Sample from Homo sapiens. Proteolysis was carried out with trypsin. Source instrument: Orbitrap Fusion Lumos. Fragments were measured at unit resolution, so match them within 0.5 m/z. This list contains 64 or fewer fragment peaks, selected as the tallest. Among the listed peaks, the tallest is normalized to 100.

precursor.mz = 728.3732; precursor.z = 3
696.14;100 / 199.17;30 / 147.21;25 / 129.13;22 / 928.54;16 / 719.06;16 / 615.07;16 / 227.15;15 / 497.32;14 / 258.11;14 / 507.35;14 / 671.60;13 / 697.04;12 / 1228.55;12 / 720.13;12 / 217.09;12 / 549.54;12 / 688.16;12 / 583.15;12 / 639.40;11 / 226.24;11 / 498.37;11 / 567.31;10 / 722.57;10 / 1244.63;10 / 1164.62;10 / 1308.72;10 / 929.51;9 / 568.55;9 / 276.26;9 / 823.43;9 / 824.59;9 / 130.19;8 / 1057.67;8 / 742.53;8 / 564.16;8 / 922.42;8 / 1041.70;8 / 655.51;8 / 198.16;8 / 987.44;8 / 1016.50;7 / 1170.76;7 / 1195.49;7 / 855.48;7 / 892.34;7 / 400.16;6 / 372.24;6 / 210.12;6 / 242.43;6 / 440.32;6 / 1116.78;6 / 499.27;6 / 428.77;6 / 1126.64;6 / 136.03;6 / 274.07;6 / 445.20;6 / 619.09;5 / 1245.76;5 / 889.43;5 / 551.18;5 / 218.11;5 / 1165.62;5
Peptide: KRDQEQVELEGESSAPPRK
Match confidence: 99%
PTMs: none | Chemical formula: C90H151N29O34 | Intensity explained: 24% | Cleavages seen: 7 of 18 | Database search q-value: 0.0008 | Neutral mass: 2182.098 Da
Identified fragments:
696.14;100 "?" / 199.17;30 "?" / 147.21;25 "y1" / 129.13;22 "y1-H2O" / 928.54;16 "y9" / 719.06;16 "?" / 615.07;16 "?" / 227.15;15 "?" / 497.32;14 "y4" / 258.11;14 "?" / 507.35;14 "b8^2" / 671.60;13 "?" / 697.04;12 "?" / 1228.55;12 "?" / 720.13;12 "?" / 217.09;12 "?" / 549.54;12 "?" / 688.16;12 "?" / 583.15;12 "?" / 639.40;11 "b5-H2O" / 226.24;11 "?" / 498.37;11 "?" / 567.31;10 "?" / 722.57;10 "precursor-H2O^3" / 1244.63;10 "?" / 1164.62;10 "?" / 1308.72;10 "?" / 929.51;9 "y9 13C" / 568.55;9 "?" / 276.26;9 "?" / 823.43;9 "?" / 824.59;9 "?" / 130.19;8 "?" / 1057.67;8 "y10" / 742.53;8 "y7" / 564.16;8 "b9^2" / 922.42;8 "?" / 1041.70;8 "?" / 655.51;8 "y6" / 198.16;8 "?" / 987.44;8 "?" / 1016.50;7 "?" / 1170.76;7 "y11" / 1195.49;7 "?" / 855.48;7 "?" / 892.34;7 "?" / 400.16;6 "?" / 372.24;6 "a3" / 210.12;6 "?" / 242.43;6 "?" / 440.32;6 "?" / 1116.78;6 "?" / 499.27;6 "?" / 428.77;6 "?" / 1126.64;6 "b9" / 136.03;6 "?" / 274.07;6 "?" / 445.20;6 "?" / 619.09;5 "?" / 1245.76;5 "?" / 889.43;5 "?" / 551.18;5 "?" / 218.11;5 "?" / 1165.62;5 "?"